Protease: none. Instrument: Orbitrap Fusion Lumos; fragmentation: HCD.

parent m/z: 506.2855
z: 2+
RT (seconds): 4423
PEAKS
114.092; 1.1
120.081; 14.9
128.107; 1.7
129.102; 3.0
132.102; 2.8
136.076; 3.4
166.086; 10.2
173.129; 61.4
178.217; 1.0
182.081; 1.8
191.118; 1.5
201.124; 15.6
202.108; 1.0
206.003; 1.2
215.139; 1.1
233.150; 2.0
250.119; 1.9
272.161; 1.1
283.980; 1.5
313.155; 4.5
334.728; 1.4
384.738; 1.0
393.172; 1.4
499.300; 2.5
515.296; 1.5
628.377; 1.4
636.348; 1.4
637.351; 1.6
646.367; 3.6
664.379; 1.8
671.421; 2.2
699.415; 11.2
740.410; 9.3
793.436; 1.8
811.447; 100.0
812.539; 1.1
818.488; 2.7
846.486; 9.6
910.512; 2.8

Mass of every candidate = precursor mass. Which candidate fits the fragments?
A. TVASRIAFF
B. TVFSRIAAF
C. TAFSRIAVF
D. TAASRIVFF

A
The number of matched b and y ions is 11 for A, 6 for B, 3 for C and 5 for D.

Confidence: high, 99%
Assigned peaks:
- immonium F, 120.081
- y_1, 166.086
- a_2, 173.129
- b_2, 201.124
- b_3, 272.161
- y_2, 313.155
- b_5, 515.296
- b_6, 628.377
- y_5-17, 636.348
- a_7, 671.421
- b_7, 699.415
- y_6, 740.410
- y_7-18, 793.436
- y_7, 811.447
- a_8, 818.488
- b_8, 846.486
- y_8, 910.512